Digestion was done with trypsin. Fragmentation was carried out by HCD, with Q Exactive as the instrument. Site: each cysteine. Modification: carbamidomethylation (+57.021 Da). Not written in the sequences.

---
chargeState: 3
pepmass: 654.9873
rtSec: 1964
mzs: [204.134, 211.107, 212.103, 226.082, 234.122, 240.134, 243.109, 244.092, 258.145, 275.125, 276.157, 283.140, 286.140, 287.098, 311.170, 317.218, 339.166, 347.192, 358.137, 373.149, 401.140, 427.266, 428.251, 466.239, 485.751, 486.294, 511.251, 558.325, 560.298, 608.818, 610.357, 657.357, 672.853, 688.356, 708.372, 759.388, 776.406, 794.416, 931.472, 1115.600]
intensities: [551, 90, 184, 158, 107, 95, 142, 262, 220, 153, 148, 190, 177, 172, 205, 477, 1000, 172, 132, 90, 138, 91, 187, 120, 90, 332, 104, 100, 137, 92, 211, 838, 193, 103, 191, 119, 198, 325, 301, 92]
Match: [+43.0058]-DQNFAGATAIHHPNVAEK
Estimated probability: 85%
Modified residues: carbamylation on the N-terminus
Molecular formula: C84H127N27O28
Theoretical neutral mass: 1961.9344 Da
Mass error: +2.9 ppm
Bond coverage: 12 of 17
Taxon: Lysobacter enzymogenes
Residues whose order the peaks leave open: D1-Q2, G6-A7, A9-I10, N14-V15, E17-K18
Interpreted peaks:
657.357 y6
794.416 y7
931.472 y8
258.145 y2-H2O
311.170 int PNV
776.406 y7-H2O
672.853 y13^2+
708.372 y14^2+
428.251 y4-H2O
212.103 int PN
347.192 y3
287.098 b2
275.125 int HH
276.157 y2
243.109 int QN
401.140 b3
560.298 y5
466.239 y8^2+
511.251 int PNVAE
1115.600 y10
608.818 y11^2+
373.149 a3